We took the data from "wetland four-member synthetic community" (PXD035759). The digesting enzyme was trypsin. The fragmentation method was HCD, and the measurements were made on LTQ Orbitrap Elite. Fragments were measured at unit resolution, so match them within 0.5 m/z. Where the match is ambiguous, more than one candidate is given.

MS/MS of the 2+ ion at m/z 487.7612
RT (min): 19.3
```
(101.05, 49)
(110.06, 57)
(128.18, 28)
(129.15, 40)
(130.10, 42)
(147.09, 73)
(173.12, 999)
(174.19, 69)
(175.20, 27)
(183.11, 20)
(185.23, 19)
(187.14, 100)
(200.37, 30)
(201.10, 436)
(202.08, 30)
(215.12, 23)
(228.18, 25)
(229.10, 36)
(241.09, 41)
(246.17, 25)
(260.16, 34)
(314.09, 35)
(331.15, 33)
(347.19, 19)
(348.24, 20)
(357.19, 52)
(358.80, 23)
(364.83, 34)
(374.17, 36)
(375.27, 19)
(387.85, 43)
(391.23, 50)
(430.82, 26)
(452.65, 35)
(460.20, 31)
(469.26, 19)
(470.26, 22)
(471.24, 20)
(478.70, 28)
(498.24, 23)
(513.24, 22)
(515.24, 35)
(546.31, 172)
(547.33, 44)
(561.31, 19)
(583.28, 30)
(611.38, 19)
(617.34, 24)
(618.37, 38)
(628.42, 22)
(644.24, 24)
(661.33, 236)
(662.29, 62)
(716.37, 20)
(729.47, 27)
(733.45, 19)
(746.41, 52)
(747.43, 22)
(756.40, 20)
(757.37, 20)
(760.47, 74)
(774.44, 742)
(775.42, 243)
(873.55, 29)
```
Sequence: TVLDGDNLK
P(correct): 99%
Also possible: nothing close
Modified residues: none
Molecular formula: C41H71N11O16
Theoretical neutral mass: 973.5080 Da
Precursor error: -0.2 ppm
Share of listed intensity explained: 70%
Backbone bonds with an ion: 7 of 8
Assignments:
```
(101.05, 49) unassigned
(110.06, 57) unassigned
(128.18, 28) unassigned
(129.15, 40) y1-H2O
(130.10, 42) y1-NH3
(147.09, 73) y1
(173.12, 999) a2
(174.19, 69) unassigned
(175.20, 27) unassigned
(183.11, 20) b2-H2O
(185.23, 19) unassigned
(187.14, 100) unassigned
(200.37, 30) unassigned
(201.10, 436) b2
(202.08, 30) unassigned
(215.12, 23) unassigned
(228.18, 25) unassigned
(229.10, 36) unassigned
(241.09, 41) unassigned
(246.17, 25) unassigned
(260.16, 34) y2
(314.09, 35) unassigned
(331.15, 33) y6^2
(347.19, 19) unassigned
(348.24, 20) unassigned
(357.19, 52) y3-NH3
(358.80, 23) unassigned
(364.83, 34) unassigned
(374.17, 36) y3
(375.27, 19) unassigned
(387.85, 43) unassigned
(391.23, 50) unassigned
(430.82, 26) unassigned
(452.65, 35) unassigned
(460.20, 31) unassigned
(469.26, 19) unassigned
(470.26, 22) unassigned
(471.24, 20) unassigned
(478.70, 28) unassigned
(498.24, 23) unassigned
(513.24, 22) unassigned
(515.24, 35) unassigned
(546.31, 172) y5
(547.33, 44) y5 M+1
(561.31, 19) unassigned
(583.28, 30) b6-H2O
(611.38, 19) unassigned
(617.34, 24) unassigned
(618.37, 38) unassigned
(628.42, 22) unassigned
(644.24, 24) y6-NH3
(661.33, 236) y6
(662.29, 62) y6 M+1
(716.37, 20) unassigned
(729.47, 27) unassigned
(733.45, 19) unassigned
(746.41, 52) unassigned
(747.43, 22) unassigned
(756.40, 20) y7-H2O
(757.37, 20) unassigned
(760.47, 74) unassigned
(774.44, 742) y7
(775.42, 243) y7 M+1
(873.55, 29) y8
```